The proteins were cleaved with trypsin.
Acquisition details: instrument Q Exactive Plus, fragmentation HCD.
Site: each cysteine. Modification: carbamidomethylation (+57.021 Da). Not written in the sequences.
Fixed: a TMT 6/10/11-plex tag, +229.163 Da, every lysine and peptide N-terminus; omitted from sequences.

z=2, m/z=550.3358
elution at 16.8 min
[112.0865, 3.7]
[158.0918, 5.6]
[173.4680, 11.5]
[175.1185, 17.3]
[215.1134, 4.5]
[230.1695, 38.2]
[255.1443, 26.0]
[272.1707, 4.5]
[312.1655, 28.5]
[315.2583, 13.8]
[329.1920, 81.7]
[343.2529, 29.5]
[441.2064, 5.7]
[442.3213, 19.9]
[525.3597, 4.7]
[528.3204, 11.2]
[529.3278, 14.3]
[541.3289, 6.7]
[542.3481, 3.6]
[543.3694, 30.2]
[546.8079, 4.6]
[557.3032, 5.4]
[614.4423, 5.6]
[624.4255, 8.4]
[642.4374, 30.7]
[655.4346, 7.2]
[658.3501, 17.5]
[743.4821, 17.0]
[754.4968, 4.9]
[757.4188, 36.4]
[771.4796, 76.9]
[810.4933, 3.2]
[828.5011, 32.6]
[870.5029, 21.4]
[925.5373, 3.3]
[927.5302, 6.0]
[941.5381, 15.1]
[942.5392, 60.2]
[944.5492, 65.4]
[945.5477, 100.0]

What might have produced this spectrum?
LVTVEGPR, 0.99

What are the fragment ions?
112.0865 [immonium R-NH3], 158.0918 [y(1)-NH3], 175.1185 [y(1)], 230.1695 [intact tag], 255.1443 [y(2)-NH3], 272.1707 [y(2)], 312.1655 [y(3)-NH3], 315.2583 [a(1)], 329.1920 [y(3)], 343.2529 [b(1)], 441.2064 [y(4)-NH3], 442.3213 [b(2)], 525.3597 [b(3)-H2O], 541.3289 [p-H2O++], 543.3694 [b(3)], 557.3032 [y(5)], 614.4423 [a(4)], 624.4255 [b(4)-H2O], 642.4374 [b(4)], 658.3501 [y(6)], 743.4821 [a(5)], 757.4188 [y(7)], 771.4796 [b(5)], 810.4933 [b(6)-H2O], 828.5011 [b(6)]

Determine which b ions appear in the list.
b1, b2, b3, b4, b5 and b6.

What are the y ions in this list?
y1, y2, y3, y5, y6 and y7.

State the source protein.
60S ribosomal protein l9-like protein (CTHT_0009740, G0S0E5, Chaetomium thermophilum), residues 61 to 68.

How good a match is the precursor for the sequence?
Taking 550.3373 as the calculated m/z, the error equals -2.7 ppm.